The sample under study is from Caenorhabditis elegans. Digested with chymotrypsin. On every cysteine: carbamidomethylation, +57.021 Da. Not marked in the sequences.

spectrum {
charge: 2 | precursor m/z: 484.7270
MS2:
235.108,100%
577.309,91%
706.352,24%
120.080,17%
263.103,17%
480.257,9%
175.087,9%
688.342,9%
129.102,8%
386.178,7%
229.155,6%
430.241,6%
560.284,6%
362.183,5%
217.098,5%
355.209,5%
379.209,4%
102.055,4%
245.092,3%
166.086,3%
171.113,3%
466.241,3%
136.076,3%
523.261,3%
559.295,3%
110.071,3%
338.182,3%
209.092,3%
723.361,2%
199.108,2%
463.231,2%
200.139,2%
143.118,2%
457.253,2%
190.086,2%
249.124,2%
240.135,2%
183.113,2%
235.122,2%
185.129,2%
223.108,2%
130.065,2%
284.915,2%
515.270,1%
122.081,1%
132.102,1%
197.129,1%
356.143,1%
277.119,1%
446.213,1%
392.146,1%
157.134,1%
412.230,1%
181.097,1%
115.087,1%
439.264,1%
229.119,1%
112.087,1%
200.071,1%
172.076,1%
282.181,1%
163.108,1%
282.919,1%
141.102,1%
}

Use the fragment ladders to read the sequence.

A neutral mass of 967.439 Da follows from the precursor at m/z 484.7270 with charge 2+.

With water plus a proton (19.018) as the starting point, the y ladder from the C-terminus reads:
y1 166.086: +147.068 = F
y2 223.108: +57.022 = G
y3 379.209: +156.101 = R
y4 480.257: +101.048 = T
y5 577.309: +97.052 = P
y6 706.352: +129.043 = E
Gap from the last y ion to MH+: 262.09 = a gap consistent with D + F, or M + M

b series from the N-terminal end, starting value H+ (1.007):
b2 263.103: +262.096 = a gap consistent with D + F, or M + M
b3 392.146: +129.043 = E

Sequence with mass gaps: [262.096 Da]EPTRGF.

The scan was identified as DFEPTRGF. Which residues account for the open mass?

262.096 Da is DF, whose residues add up to 262.095.
Total: 967.440 Da calculated, 967.439 Da from the precursor.

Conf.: 99%
Identified fragments:
m/z 166.086: y1 +F
m/z 223.108: y2 +G
m/z 379.209: y3 +R
m/z 480.257: y4 +T
m/z 577.309: y5 +P
m/z 706.352: y6 +E
m/z 263.103: b2 +DF
m/z 392.146: b3 +E
m/z 362.183: y3-NH3
m/z 463.231: y4-NH3
m/z 559.295: y5-H2O
m/z 560.284: y5-NH3
m/z 688.342: y6-H2O
m/z 245.092: b2-H2O
m/z 235.108: a2
m/z 171.113: internal PT-CO
m/z 181.097: internal PT-H2O
m/z 199.108: internal PT
m/z 249.124: internal FE-CO
m/z 277.119: internal FE
m/z 355.209: internal PTR
m/z 412.230: internal PTRG
m/z 102.055: E immonium
m/z 112.087: R-NH3 immonium
m/z 120.080: F immonium